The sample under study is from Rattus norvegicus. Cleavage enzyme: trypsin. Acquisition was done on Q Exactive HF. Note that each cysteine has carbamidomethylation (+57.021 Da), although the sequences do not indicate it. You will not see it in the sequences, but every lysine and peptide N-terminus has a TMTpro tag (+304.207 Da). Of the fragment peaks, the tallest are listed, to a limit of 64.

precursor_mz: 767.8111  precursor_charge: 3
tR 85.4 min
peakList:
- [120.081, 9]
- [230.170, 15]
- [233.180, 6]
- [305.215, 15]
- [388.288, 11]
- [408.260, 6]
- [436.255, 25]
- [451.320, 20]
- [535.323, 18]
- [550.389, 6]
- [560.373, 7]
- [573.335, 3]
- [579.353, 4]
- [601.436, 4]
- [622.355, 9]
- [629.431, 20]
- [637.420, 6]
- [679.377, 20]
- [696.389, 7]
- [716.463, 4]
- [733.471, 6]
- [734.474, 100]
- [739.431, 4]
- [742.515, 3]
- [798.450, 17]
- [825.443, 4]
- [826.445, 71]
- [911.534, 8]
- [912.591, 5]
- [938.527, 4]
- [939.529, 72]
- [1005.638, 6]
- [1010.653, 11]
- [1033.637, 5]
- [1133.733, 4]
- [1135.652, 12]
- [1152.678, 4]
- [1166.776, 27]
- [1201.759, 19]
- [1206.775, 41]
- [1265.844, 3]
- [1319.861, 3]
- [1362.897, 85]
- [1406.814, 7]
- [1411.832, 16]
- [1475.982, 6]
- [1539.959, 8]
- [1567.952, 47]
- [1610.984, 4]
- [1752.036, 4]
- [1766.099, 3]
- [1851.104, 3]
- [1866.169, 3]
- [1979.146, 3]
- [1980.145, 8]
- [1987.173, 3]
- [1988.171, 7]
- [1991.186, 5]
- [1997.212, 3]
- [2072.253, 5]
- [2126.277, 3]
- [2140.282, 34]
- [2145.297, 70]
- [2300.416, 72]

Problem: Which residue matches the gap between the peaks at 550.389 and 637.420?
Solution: The gap amounts to 87.031; the matching residue is serine (S) at residue mass 87.032.

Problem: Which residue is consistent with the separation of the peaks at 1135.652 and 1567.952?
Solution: For a gap of 432.300, the match is lysine (K) with a TMTpro tag, with residue mass 432.302.

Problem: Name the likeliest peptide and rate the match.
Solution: MVSGFIPVKPSVK [near certain]

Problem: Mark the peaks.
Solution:
y1: 451.320
y2: 550.389
y3: 637.420
y4: 734.474
y5: 1166.776
y6: 1265.844
y7: 1362.897
y8: 1475.982
y12: 1866.169
b1: 436.255
b2: 535.323
b3: 622.355
b4: 679.377
b5: 826.445
b6: 939.529
b8: 1135.652
b9: 1567.952
b11: 1752.036
b12: 1851.104
y4-H2O: 716.463
a1: 408.260
a5: 798.450
a6: 911.534
a9: 1539.959
int PVK: 629.431
int IPVK: 742.515
imm. F: 120.081
intact tag: 305.215

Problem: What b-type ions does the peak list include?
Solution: b1, b2, b3, b4, b5, b6, b8, b9, b11 and b12.

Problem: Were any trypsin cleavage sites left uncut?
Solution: None present.